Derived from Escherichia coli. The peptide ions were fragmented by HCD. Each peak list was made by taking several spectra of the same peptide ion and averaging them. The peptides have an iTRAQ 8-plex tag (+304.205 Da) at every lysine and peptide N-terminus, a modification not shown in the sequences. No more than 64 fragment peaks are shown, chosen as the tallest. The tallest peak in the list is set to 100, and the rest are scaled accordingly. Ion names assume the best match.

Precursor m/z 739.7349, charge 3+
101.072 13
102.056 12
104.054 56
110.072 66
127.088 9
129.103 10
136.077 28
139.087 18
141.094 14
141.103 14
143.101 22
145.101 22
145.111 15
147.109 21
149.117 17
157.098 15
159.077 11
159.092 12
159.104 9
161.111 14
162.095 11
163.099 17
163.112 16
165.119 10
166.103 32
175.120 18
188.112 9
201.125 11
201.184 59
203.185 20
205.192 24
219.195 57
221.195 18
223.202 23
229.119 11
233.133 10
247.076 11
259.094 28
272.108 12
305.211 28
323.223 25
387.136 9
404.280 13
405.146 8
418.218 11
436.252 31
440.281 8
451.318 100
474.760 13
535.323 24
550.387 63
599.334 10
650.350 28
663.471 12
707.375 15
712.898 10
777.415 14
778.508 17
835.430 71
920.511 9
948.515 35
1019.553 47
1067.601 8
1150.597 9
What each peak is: 451.318 = y1 +K | 550.387 = y2 +V | 663.471 = y3 +I | 778.508 = y4 +D | 1067.601 = y7 +GTM | 436.252 = b1 +M | 535.323 = b2 +V | 650.350 = b3 +N(+0.98) | 707.375 = b4 +G | 835.430 = b6 +AG | 948.515 = b7 +L | 1019.553 = b8 +A | 1150.597 = b9 +M | 920.511 = a7 | 405.146 = int GTMD | 104.054 = Imm-M | 305.211 = whole tag
Putative peptide: MVN(+0.98)GAGLAMGTMDIVK
Probability correct: 99%
Other candidates: none
Chemical formula: C81[13C]14H165N23[15N]2O28S3 | Intensity explained: 40% | Bonds covered: 12 of 15 | Organism: Escherichia coli